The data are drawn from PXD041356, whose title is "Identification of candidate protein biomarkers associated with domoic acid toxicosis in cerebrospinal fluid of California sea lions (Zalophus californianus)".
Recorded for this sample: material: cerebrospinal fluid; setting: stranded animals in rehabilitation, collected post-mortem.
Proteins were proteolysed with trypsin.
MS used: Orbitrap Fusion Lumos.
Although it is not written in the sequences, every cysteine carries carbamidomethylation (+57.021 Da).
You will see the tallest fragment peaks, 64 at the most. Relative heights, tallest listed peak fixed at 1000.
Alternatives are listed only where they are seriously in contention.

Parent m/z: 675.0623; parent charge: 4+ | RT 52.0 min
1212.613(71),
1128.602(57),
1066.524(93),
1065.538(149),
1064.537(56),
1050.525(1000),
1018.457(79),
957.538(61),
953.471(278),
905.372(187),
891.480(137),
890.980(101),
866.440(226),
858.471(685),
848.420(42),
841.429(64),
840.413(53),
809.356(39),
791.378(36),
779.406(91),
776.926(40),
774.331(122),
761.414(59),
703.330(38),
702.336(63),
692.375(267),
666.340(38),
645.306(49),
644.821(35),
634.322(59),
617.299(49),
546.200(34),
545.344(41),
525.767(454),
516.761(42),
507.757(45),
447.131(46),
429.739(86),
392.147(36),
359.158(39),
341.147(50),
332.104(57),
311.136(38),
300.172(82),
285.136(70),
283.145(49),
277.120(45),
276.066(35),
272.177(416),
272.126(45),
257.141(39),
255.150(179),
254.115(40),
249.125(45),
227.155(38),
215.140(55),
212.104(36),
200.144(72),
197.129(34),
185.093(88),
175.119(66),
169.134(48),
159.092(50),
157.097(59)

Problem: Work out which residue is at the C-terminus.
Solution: Arginine, written R.

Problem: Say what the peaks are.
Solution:
  175.12 y1
  545.34 y4
  761.41 y6
  858.47 y7
  429.74 y7(2+)
  957.54 y8
  1128.60 y10
  644.82 y11(2+)
  702.34 y12(2+)
  774.33 b7
  905.37 b8
  1018.46 b9
  332.10 int CGN
  392.15 int FED
  447.13 int DCGN

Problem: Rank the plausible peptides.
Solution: DSAQKDEMIFEDCGNVPSEIKER - 0.99
Likely also present: WLPSSSPVTGYR [z=2] - b2 300.17, y6 692.38, y7 779.41, y8 866.44, y9 953.47, y10 1050.53